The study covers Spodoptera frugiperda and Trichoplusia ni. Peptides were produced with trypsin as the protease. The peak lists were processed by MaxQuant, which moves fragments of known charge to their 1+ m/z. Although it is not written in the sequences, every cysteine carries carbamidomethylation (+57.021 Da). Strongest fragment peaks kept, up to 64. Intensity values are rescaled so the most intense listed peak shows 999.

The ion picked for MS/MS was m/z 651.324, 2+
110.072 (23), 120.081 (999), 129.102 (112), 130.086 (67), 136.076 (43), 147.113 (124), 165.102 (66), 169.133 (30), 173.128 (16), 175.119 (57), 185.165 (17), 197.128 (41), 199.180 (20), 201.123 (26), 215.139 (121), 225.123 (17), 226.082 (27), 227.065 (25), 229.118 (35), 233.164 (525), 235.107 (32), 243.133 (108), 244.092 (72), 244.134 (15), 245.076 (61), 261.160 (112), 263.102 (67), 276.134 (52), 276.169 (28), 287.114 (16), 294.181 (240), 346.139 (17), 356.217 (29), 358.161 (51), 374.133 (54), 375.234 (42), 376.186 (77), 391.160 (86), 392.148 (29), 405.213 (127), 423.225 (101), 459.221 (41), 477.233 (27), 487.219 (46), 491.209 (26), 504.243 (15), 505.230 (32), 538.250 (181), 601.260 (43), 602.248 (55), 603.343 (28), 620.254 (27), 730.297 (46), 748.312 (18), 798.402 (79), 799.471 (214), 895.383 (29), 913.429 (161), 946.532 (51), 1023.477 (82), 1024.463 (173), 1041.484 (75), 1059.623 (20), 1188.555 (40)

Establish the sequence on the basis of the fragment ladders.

For the precursor at m/z 651.324 in charge state 2+, the neutral mass is 1300.633 Da.

y ladder, starting at 19.018 for water plus a proton, read from the C-terminus:
y1 147.113: +128.095 = K
y2 294.181: +147.068 = F
y3 423.225: +129.044 = E
y4 538.250: +115.025 = D
y6 798.402: +260.152 = a gap consistent with F + L/I
y7 913.429: +115.027 = D
y8 1041.484: +128.055 = Q
y9 1188.555: +147.071 = F
Gap between the last y ion and the whole peptide (MH+): 113.09 = L/I

The b-ion series, read from the N-terminus, with a start of 1.007 (one proton):
b2 261.160: +260.153 = a gap consistent with F + L/I
b4 504.243: +243.083 = a gap consistent with D + Q, or E + N, or G + W

Putting the steps together: LFQD{260.152}DEFK. This is not a full sequence. Read L as L or I.

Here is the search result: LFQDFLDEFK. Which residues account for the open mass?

The gap of 260.152 is FL, calculated 260.152.
The peptide's calculated mass is 1300.634 Da.

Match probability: 0.99
Fragment ions: 120.081 is immonium F; 129.102 is y1-H2O; 130.086 is y1-NH3; 147.113 is y1; 201.123 is internal LD-CO; 227.065 is internal DE-H2O; 229.118 is internal LD; 233.164 is a2; 235.107 is internal DF-CO; 244.092 is internal QD; 245.076 is internal DE; 261.160 is b2; 263.102 is internal DF; 276.134 is internal FQ; 276.169 is y2-H2O; 294.181 is y2; 358.161 is internal LDE; 374.133 is internal DEF-H2O; 376.186 is internal DFL; 391.160 is internal FQD; 392.148 is internal DEF; 405.213 is y3-H2O; 423.225 is y3; 487.219 is b4-NH3; 491.209 is internal DFLD; 504.243 is b4; 505.230 is internal FLDE; 538.250 is y4; 798.402 is y6; 913.429 is y7; 1023.477 is y8-H2O; 1024.463 is y8-NH3; 1041.484 is y8; 1188.555 is y9